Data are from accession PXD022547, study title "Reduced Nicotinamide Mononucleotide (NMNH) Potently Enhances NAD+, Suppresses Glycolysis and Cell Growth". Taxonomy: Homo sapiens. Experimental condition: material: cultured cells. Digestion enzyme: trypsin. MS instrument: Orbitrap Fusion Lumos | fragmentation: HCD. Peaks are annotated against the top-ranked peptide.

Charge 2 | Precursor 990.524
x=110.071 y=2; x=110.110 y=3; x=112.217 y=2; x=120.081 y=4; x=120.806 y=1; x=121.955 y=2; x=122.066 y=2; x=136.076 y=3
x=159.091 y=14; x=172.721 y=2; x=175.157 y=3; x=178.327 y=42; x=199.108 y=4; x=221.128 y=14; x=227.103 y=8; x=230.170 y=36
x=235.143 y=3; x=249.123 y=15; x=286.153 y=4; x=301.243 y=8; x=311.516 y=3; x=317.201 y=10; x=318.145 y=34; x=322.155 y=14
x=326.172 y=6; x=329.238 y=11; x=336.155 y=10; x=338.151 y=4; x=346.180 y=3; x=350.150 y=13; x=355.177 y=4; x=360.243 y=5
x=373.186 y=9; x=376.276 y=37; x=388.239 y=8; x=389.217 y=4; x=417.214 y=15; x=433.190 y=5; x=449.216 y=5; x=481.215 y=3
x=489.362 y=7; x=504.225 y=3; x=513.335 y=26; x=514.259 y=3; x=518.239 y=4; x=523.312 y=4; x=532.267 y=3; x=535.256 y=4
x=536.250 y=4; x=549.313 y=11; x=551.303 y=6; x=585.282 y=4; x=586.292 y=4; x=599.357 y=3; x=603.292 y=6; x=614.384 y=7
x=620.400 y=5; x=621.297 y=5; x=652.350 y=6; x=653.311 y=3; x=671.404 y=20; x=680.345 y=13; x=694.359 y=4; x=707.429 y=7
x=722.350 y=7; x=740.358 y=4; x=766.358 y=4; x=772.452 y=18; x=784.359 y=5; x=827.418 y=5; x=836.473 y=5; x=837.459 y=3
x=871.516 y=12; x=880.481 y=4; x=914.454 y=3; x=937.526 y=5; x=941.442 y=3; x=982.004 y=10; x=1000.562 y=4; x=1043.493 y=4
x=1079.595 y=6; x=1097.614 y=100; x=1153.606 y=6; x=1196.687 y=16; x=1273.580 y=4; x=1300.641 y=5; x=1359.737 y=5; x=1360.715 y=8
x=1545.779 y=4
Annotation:
y1 +K(tmt): 376.276
y2 +H: 513.335
y3 +T: 614.384
y4 +G: 671.404
y5 +T: 772.452
y6 +V: 871.516
y7 +E: 1000.562
y8 +P: 1097.614
y8^2: 549.313
y9 +V: 1196.687
y10 +Y: 1359.737
b2 +TF: 249.123
b3 +S: 336.155
b5 +VW: 621.297
b6 +Y: 784.359
y8-H2O: 1079.595
b3-H2O: 318.145
b4-H2O: 417.214
b5-H2O: 603.292
b6-H2O: 766.358
a2: 221.128
precursor-NH3^2: 982.004
int. PE-CO: 199.108
int. PE: 227.103
int. VW: 286.153
int. WY-CO: 322.155
int. VPE: 326.172
int. WY: 350.150
int. SVW-H2O: 355.177
int. SVW: 373.186
int. VWY: 449.216
int. SVWY: 536.250
imm. H: 110.071
imm. F: 120.081
imm. Y: 136.076
imm. W: 159.091
whole tag: 230.170
Ranked matches:
- TFSVWYVPEVTGTHK(tmt) (confidence 99%)
Calculated mass: 1979.0356 Da | Explained intensity: 65% | Bond coverage: 12 of 14 | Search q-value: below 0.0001 | Residues the ladder does not order: T1-F2, V4-W5